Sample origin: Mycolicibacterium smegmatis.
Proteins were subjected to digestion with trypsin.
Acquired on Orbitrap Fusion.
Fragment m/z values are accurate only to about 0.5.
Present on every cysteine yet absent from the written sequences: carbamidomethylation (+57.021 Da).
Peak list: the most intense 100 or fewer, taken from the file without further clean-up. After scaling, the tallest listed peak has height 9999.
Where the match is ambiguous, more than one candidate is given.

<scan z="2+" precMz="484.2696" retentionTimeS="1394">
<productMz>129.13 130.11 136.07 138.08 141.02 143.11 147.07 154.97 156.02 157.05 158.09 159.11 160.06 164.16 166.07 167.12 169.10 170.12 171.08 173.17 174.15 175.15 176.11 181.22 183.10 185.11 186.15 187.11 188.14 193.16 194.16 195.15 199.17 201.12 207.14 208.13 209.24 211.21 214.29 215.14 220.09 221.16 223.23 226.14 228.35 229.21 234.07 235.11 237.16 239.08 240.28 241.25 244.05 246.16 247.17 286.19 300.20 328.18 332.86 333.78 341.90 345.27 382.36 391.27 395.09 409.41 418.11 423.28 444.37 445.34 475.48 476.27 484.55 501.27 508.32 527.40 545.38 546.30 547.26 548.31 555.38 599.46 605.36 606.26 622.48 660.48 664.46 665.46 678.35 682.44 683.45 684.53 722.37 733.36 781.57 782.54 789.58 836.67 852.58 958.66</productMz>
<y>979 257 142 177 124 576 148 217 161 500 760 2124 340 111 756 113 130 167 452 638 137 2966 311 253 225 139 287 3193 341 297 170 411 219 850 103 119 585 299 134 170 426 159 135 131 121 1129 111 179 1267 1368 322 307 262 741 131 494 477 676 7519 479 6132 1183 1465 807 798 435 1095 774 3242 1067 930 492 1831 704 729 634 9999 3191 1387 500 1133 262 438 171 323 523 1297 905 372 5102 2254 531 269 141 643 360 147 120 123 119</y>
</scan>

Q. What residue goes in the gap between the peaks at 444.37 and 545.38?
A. Delta = 101.01; match: threonine (T) (residue mass 101.05).

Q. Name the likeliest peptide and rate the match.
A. DAVHTVVAR (prob. 0.99)

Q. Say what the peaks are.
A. 545.38 (y5); 332.86 (y6-H2O++); 341.90 (y6++); 682.44 (y6); 444.37 (y4); 187.11 (b2); 546.30 (y5 13C); 175.15 (y1); 683.45 (y6 13C); 159.11 (a2); 382.36 (y7-H2O++); 664.46 (y6-H2O); 345.27 (y3); 229.21 (y2-NH3); 445.34 (y4 13C); 475.48 (precursor-H2O++); 391.27 (y7++); 423.28 (b4); 158.09 (y1-NH3); 246.16 (y2); 781.57 (y7); 527.40 (y5-H2O); 286.19 (b3); 605.36 (b6-H2O); 782.54 (y7 13C); 722.37 (b7); 606.26 (b6-H2O 13C)

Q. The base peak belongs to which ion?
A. The annotation at m/z 545.38 is y5, which stands for the last 5 residues (TVVAR), charge 1+.